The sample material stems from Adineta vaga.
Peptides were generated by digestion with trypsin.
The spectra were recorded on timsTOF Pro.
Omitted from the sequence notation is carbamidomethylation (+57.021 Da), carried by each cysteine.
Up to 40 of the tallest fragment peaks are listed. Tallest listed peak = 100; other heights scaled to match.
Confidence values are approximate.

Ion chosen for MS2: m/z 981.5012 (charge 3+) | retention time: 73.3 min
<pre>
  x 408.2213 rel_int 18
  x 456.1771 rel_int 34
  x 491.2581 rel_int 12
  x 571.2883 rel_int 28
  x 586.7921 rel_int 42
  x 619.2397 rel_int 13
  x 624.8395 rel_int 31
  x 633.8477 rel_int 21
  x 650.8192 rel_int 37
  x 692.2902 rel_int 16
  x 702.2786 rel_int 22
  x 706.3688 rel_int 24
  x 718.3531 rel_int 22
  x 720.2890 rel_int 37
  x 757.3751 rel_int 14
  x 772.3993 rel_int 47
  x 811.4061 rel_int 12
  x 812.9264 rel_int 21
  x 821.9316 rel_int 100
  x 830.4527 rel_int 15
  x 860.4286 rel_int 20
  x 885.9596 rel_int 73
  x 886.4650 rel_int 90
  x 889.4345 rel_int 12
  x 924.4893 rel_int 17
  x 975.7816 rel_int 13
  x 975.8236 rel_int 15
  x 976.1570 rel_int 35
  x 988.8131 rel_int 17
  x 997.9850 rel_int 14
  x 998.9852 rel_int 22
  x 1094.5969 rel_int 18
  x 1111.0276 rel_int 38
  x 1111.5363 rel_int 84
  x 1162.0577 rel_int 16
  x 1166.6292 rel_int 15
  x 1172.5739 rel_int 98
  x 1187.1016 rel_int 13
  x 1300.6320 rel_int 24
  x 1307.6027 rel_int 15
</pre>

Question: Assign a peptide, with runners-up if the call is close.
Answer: NESNRPIIGIATYNVQPSQAAFYFNK (prob. 99%)

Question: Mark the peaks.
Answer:
408.2213  y3+
571.2883  y4+
718.3531  y5+
860.4286  y7+
1172.5739  y10+
586.7921  y10++
1300.6320  y11+
650.8192  y11++
757.3751  y13++
889.4345  y15++
811.4061  b7+
924.4893  b8+
491.2581  b9++
1094.5969  b10+
633.8477  b12++
772.3993  b14++
821.9316  b15++
885.9596  b16++
624.8395  b12-H2O++
706.3688  b13-H2O++
812.9264  b15-H2O++
975.8236  p-NH3+++
886.4650  b16++ isotope
976.1570  p-NH3+++ isotope

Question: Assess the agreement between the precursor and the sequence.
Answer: Expected m/z 981.4980; deviation +3.2 ppm.

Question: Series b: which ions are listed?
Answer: b7, b8, b9, b10, b12, b14, b15 and b16.

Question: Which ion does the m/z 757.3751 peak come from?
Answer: m/z 757.3751 is assigned as y13++, that is, the last 13 residues (NVQPSQAAFYFNK), charge 2+.